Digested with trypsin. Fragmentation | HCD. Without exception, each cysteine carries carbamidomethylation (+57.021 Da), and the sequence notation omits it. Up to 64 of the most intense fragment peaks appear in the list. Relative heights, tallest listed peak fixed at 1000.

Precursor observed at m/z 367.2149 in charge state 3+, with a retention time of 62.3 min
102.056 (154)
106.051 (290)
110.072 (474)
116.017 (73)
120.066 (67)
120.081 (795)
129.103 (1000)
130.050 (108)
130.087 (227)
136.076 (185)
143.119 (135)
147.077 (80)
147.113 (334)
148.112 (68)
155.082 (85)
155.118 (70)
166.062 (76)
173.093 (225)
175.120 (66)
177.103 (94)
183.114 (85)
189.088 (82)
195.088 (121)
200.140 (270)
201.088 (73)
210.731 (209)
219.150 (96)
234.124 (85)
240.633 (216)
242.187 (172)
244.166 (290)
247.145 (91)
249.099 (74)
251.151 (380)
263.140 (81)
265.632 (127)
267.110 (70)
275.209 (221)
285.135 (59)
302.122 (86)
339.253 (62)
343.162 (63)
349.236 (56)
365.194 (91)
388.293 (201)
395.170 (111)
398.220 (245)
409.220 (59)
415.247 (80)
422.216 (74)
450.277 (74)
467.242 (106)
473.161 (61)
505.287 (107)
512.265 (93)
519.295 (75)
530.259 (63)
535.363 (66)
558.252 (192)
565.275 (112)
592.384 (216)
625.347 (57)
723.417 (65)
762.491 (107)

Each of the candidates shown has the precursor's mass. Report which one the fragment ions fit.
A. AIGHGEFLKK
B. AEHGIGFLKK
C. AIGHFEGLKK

B = AEHGIGFLKK. How many b and y ions does each candidate match? 5 for A, 10 for B and 3 for C.

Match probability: 99%
Fragment annotation: y1 (147.113), y2 (275.209), y3 (388.293), y4 (535.363), y5 (592.384), y7 (762.491), y8(2+) (450.277), b2 (201.088), b4 (395.170), b6 (565.275), y1-18 (129.103), y1-17 (130.087), a2 (173.093), internal HGIG (365.194), imm. E (102.056), imm. H (110.072), imm. F (120.081)